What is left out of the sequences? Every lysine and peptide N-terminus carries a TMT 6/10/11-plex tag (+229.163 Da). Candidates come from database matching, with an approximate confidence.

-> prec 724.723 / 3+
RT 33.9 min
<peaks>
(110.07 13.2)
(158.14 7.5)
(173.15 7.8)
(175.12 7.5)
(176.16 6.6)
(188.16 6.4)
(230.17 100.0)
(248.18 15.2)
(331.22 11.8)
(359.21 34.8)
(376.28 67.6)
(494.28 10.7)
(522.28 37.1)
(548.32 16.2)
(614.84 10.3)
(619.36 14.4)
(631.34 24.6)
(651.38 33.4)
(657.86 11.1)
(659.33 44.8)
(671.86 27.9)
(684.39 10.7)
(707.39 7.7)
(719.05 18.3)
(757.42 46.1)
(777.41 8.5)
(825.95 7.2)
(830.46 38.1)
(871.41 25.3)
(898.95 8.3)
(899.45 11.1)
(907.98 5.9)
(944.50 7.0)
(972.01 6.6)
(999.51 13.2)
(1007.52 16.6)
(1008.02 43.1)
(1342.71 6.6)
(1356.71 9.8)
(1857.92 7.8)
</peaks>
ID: EYHPDKNPNAGDK
Estimated probability: 99%
PTMs: only the fixed ones | Monoisotopic mass: 2171.1580 Da | Taxon: Equus caballus | Measured neutral mass: 2171.147 Da | Residues the ladder does not order: P4-D5, P8-N9, G11-D12
Ion assignments: cleaved tag 230.17 | y1 376.28 | y10++ 757.42 | b3 659.33 | y6 830.46 | b2 522.28 | b1 359.21 | y8++ 651.38 | b7++ 671.86 | b5 871.41 | a3 631.34 | precursor-NH3+++ 719.05 | y3 548.32 | y4 619.36 | Imm-H 110.07 | a1 331.22 | b12++ iso1 899.45 | internal PDKN 684.39 | a2 494.28 | b6++ 614.84 | b9++ 777.41 | b12++ 898.95 | y11++ 825.95 | y7 944.50 | b7 1342.71

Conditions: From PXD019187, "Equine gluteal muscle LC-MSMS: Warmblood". This one is from Equus caballus. Recorded for this sample: strain: Warmblood; material: gluteus medius muscle; mixed groups: myofibrillar myopathy and control horses in one TMT10 set; extract: RIPA buffer protein extract, tryptic peptides. Digestion was done with trypsin. The measurements were made on Q Exactive HF.